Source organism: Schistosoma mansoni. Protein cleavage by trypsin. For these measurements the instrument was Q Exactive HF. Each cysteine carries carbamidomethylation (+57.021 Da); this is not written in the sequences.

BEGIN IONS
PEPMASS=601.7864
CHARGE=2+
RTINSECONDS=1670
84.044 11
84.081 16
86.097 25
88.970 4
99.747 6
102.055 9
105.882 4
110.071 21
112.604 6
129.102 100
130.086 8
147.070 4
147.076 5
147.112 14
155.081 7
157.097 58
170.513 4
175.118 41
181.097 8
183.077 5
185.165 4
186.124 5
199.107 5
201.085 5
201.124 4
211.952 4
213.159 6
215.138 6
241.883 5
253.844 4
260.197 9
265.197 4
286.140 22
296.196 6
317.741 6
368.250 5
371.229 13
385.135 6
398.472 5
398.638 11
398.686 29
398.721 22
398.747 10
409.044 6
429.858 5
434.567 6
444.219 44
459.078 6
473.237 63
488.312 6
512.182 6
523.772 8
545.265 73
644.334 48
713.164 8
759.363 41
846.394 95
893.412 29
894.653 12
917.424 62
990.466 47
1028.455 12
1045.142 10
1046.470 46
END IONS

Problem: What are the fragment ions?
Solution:
129.10 → a2
846.39 → y8
545.27 → y5
917.42 → y9
157.10 → b2
644.33 → y6
1046.47 → y10
444.22 → y4
175.12 → y1
286.14 → b3
1028.46 → b11
84.04 → immonium E-H2O
102.06 → immonium E
155.08 → int. GP
183.08 → int. EA-H2O
201.09 → int. EA
201.12 → int. VT

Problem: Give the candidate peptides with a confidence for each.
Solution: GVEASDVTGPDR, very strong, 99%

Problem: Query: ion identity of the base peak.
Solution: The peak at m/z 129.102 belongs to a2, i.e. the first 2 residues (GV), charge 1+, minus CO.

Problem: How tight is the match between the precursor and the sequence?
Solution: Calc. m/z 601.7860, error +0.6 ppm.